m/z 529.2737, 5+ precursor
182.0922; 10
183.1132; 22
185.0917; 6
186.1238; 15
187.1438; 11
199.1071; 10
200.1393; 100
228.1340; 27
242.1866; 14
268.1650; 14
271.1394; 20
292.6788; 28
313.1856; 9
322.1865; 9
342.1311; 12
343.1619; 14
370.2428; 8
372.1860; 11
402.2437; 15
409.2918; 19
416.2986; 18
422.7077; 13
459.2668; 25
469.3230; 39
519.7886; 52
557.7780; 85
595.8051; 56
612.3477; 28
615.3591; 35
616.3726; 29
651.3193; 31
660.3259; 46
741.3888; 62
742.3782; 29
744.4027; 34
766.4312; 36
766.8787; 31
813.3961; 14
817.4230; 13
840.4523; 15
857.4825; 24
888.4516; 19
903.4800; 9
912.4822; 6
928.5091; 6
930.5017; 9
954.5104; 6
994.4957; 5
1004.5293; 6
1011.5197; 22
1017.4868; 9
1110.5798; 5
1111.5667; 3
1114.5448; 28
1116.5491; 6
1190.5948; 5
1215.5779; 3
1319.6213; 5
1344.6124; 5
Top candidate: AGDRLVEVNGVNVEGETHHQVVQR
Confidence in the match: 99%
Modifications: none
Elemental formula: C110H180N38O38
Calculated mass: 2641.3321 Da
Explained intensity: 35%
Backbone bonds with an ion: 12 of 23
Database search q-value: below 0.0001
Neutral mass: 2641.332 Da
Order taken from the database: A1-V6, N12-V13, G15-E16, H19-V21, V22-R24
Fragment annotation: {"271.14": "internal-VNG", "313.19": "internal-VNV", "343.16": "internal-EVN", "402.24": "y3", "595.81": "y10++", "612.35": "b6", "651.32": "y11-H2O++", "660.33": "y11++", "741.39": "b7", "766.43": "y6", "766.88": "y13++", "840.45": "b8", "903.48": "y7", "954.51": "b9", "994.50": "b10-NH3", "1004.53": "y8", "1011.52": "b10", "1110.58": "b11", "1116.55": "y9-NH3", "1190.59": "y10", "1319.62": "y11"}
Probably co-isolated: NILKQGIETPEDQNDLRK (4+, m/z 528.53): b2 228.13, y3 416.30, y7 888.45, y8 1017.49, y9 1114.54

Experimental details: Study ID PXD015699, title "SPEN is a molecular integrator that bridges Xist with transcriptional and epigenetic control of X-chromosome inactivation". The sample was obtained from Mus musculus. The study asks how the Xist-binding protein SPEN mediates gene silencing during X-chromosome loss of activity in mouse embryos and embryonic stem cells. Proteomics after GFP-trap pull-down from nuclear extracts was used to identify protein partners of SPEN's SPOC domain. The peptides come from proteins digested with trypsin. For these measurements the instrument was Q Exactive HF-X and fragmentation was done by HCD.